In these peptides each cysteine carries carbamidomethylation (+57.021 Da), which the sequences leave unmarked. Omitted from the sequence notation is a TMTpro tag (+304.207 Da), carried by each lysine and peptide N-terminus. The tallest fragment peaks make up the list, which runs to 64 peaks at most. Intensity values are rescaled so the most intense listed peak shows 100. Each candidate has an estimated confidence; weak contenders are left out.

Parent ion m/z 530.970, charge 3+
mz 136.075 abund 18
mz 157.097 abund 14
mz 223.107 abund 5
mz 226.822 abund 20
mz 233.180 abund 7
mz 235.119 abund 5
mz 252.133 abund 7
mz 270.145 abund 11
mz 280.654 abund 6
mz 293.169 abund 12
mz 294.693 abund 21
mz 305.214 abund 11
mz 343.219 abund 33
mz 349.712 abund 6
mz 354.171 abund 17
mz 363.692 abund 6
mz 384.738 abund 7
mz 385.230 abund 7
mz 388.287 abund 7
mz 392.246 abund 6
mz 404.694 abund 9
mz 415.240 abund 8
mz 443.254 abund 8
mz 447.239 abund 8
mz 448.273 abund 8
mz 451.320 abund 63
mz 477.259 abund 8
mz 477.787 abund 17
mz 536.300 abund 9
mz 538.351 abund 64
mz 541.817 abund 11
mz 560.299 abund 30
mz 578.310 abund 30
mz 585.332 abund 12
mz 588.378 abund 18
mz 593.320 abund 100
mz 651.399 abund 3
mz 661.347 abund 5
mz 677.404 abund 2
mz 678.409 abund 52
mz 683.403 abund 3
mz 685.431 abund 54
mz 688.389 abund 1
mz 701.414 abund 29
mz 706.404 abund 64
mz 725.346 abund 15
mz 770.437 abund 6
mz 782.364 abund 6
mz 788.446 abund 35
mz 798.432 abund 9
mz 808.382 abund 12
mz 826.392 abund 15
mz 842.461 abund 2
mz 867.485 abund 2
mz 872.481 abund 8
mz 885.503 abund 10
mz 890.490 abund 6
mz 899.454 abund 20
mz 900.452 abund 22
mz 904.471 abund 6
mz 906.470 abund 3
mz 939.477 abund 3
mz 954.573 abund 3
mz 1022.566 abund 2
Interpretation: SSGGLPSYSK
Certainty: 99%
Next best: none in contention
Calculated monoisotopic mass: 1589.8910 Da; Matched intensity: 48%; Backbone bonds with an ion: 8 of 9; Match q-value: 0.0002
Fragment assignments:
136.075	imm Y
305.214	intact tag
392.246	b1
443.254	y5++
451.320	y1
536.300	b3
538.351	y2
593.320	b4
678.409	a5
683.403	y3-H2O
688.389	b5-H2O
701.414	y3
706.404	b5
770.437	y4-H2O
788.446	y4
867.485	y5-H2O
872.481	b7-H2O
885.503	y5
890.490	b7

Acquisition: Proteins were cut into peptides with trypsin. These spectra were measured on Orbitrap Fusion Lumos.